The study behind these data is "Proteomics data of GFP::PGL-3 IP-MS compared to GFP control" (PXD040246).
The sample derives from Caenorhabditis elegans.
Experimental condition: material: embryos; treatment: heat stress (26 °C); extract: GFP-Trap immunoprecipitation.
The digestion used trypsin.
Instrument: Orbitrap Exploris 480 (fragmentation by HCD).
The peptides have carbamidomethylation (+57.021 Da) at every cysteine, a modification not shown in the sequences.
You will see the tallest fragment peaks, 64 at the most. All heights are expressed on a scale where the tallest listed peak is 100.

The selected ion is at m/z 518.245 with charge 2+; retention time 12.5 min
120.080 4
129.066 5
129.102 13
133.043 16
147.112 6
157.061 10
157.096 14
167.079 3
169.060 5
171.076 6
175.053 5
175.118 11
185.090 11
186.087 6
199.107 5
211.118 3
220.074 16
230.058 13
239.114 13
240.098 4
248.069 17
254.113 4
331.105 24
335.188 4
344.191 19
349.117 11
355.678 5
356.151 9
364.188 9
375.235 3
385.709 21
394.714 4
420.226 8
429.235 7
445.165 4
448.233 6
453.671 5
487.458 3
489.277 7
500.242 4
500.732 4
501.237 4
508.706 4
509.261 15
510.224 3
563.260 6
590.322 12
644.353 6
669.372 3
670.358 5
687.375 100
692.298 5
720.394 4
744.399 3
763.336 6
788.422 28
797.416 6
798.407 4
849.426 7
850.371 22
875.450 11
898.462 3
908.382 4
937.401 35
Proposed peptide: CSTPTNSIR
ID confidence: 0.90
PTMs: only the fixed ones; Intensity explained: 50%; Bond coverage: 7 of 8; Source protein: Uncharacterized protein mtre-1 (mtre-1, Q09347); Position in protein: 25-33; Order not fixed by the main ion series: S7-I8
Peak annotations: y1+ = 175.118; y3+ = 375.235; y4+ = 489.277; y5+ = 590.322; y6+ = 687.375; y6++ = 344.191; y7+ = 788.422; y7++ = 394.714; y8+ = 875.450; b2+ = 248.069; b3+ = 349.117; y6-H2O++ = 335.188; y7-H2O++ = 385.709; b2-H2O+ = 230.058; b3-H2O+ = 331.105; a1+ = 133.043; a2+ = 220.074; internal-TP = 199.107